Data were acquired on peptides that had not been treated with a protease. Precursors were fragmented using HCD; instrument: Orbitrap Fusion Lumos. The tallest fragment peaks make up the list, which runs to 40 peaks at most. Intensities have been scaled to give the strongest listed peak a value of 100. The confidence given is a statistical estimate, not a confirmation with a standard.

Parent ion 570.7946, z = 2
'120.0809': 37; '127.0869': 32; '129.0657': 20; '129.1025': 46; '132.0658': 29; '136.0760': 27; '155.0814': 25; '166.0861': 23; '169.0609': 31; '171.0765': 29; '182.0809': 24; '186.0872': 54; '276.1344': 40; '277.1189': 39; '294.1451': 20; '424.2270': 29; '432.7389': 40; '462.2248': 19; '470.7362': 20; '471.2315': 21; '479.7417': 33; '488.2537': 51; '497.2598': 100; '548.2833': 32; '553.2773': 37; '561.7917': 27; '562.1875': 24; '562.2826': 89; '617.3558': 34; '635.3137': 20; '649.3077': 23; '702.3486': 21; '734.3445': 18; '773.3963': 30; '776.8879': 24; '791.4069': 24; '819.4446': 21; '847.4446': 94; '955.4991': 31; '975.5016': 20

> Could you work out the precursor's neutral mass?
1139.575 Da; that is (m/z − 1.00728) times 2.

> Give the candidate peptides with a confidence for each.
  GQFRKTEQF (99%)

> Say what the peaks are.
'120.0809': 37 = F immonium; '127.0869': 32 = ?; '129.0657': 20 = ?; '129.1025': 46 = ?; '132.0658': 29 = ?; '136.0760': 27 = ?; '155.0814': 25 = ?; '166.0861': 23 = y(1); '169.0609': 31 = b(2)-NH3; '171.0765': 29 = ?; '182.0809': 24 = ?; '186.0872': 54 = b(2); '276.1344': 40 = y(2)-H2O; '277.1189': 39 = y(2)-NH3; '294.1451': 20 = y(2); '424.2270': 29 = b(7)²⁺; '432.7389': 40 = ?; '462.2248': 19 = ?; '470.7362': 20 = ?; '471.2315': 21 = ?; '479.7417': 33 = b(8)-NH3²⁺; '488.2537': 51 = b(8)²⁺; '497.2598': 100 = ?; '548.2833': 32 = ?; '553.2773': 37 = ?; '561.7917': 27 = prec-H2O²⁺; '562.1875': 24 = ?; '562.2826': 89 = prec-NH3²⁺; '617.3558': 34 = b(5); '635.3137': 20 = ?; '649.3077': 23 = ?; '702.3486': 21 = ?; '734.3445': 18 = ?; '773.3963': 30 = ?; '776.8879': 24 = ?; '791.4069': 24 = y(6)-NH3; '819.4446': 21 = a(7); '847.4446': 94 = b(7); '955.4991': 31 = y(7); '975.5016': 20 = b(8)

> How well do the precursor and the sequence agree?
By calculation the m/z is 570.7935, which means an error of +2.0 ppm.

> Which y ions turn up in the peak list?
y1, y2 and y7.

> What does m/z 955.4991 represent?
You are looking at y(7) at m/z 955.4991, which corresponds to the last 7 residues (FRKTEQF), charge 1+.

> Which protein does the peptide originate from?
Carnitine O-palmitoyltransferase 2, mitochondrial (CPT2, P23786), residues 75 to 83.